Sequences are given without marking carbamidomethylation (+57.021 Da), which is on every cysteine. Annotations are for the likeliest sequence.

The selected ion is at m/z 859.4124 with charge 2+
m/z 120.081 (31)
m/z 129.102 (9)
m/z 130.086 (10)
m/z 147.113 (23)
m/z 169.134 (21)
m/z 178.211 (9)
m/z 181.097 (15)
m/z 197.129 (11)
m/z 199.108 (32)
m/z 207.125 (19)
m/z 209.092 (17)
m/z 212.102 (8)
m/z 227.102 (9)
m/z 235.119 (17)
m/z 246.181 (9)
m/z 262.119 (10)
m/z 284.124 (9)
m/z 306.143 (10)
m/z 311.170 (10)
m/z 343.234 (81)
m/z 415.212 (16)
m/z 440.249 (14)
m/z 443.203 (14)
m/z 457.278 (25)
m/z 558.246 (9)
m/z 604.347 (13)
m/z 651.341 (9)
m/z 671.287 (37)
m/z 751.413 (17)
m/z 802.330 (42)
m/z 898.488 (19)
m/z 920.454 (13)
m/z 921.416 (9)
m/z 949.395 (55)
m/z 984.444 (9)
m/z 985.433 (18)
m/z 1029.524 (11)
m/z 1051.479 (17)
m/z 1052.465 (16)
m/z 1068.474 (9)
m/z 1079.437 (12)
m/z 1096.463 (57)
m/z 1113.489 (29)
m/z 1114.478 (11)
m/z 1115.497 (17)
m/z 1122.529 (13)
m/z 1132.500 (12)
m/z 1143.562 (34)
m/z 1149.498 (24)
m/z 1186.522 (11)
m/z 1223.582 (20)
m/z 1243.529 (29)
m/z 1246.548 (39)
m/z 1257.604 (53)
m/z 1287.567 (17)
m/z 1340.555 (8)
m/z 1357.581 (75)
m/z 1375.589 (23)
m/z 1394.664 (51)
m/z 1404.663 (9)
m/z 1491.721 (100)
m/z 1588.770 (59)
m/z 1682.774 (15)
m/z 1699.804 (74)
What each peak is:
y1 +K 147.113
y2 +V 246.181
y3 +P 343.234
y4 +N 457.278
y5 +F 604.347
y6 +F 751.413
y7 +F 898.488
y8 +M 1029.524
y9 +N 1143.562
y10 +N 1257.604
y11 +H 1394.664
y12 +P 1491.721
y13 +P 1588.770
b2 +EP 227.102
b9 1114.478
b11 +FN 1375.589
y1-H2O 129.102
y1-NH3 130.086
y4-NH3 440.249
b2-H2O 209.092
b3-H2O 306.143
b4-H2O 443.203
b6-H2O 671.287
b7-H2O 802.330
b8-H2O 949.395
b9-H2O 1096.463
b10-H2O 1243.529
b11-H2O 1357.581
a2 199.108
int PV-CO 169.134
int PV 197.129
int PH-CO 207.125
int NP 212.102
int PH 235.119
int FN 262.119
int NPV 311.170
imm(F) 120.081
First choice: EPPHNNMFFFNPVK (confidence 99%)
PTMs: none
Precursor error: +1.2 ppm
Cleavages seen: 13 of 13
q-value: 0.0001
Observed mass: 1716.810 Da

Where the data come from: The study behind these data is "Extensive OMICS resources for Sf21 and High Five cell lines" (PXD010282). Species in the dataset: Spodoptera frugiperda and Trichoplusia ni. The sample: strain: High Five; material: cells; extract: tryptic peptides, high pH reversed-phase prefractionated; method: MaxQuant Andromeda peak list, HCD FTMS. The protease used was trypsin. Fragments with a clear isotope pattern were recalculated as singly charged ions.